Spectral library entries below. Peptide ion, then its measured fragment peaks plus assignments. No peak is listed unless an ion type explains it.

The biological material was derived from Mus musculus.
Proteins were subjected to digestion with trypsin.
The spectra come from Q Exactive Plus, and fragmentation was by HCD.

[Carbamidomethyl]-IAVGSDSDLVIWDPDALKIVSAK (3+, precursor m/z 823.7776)
- (171.112, 6) "b1+"
- (185.165, 7) "int(LV-CO)"
- (201.123, 9) "y2-NH3+"
- (203.065, 6) "int(SD)"
- (213.158, 6) "int(LV)"
- (214.155, 100) "a2+"
- (242.149, 98) "b2+"
- (258.145, 5) "int(VSA)"
- (284.123, 6) "int(PDA)"
- (305.183, 14) "y3+"
- (341.218, 18) "b3+"
- (397.205, 6) "int(PDAL)"
- (404.251, 10) "y4+"
- (415.217, 6) "int(SDLV)"
- (517.333, 12) "y5+"
- (521.320, 19) "y10++"
- (578.830, 10) "y11++"
- (645.431, 9) "y6+"
- (802.359, 18) "b8+"
- (915.443, 11) "b9+"
- (1041.625, 75) "y10+"
- (1156.659, 20) "y11+"
- (1342.725, 44) "y12+"
- (1455.807, 38) "y13+"
How sure: fairly high

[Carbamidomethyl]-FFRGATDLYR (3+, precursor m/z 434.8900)
- (112.087, 6) "immonium R-NH3"
- (120.081, 51) "immonium F"
- (136.076, 19) "immonium Y"
- (158.092, 7) "y1-NH3+"
- (175.119, 42) "y1+"
- (177.102, 100) "a1+"
- (321.155, 10) "y2-NH3+"
- (324.172, 4) "a2+"
- (338.182, 35) "y2+"
- (451.266, 38) "y3+"
- (467.743, 3) "y8-NH3++"
- (476.252, 8) "y8++"
- (508.268, 3) "b3+"
- (540.779, 9) "y9-H2O++"
- (541.281, 9) "y9-H2O++ isotope"
- (549.787, 49) "y9++"
- (566.293, 25) "y4+"
- (608.327, 6) "a5+"
- (636.327, 4) "b5+"
- (667.335, 7) "y5+"
- (795.398, 6) "y7+"
- (852.390, 4) "b7+"
How sure: fairly high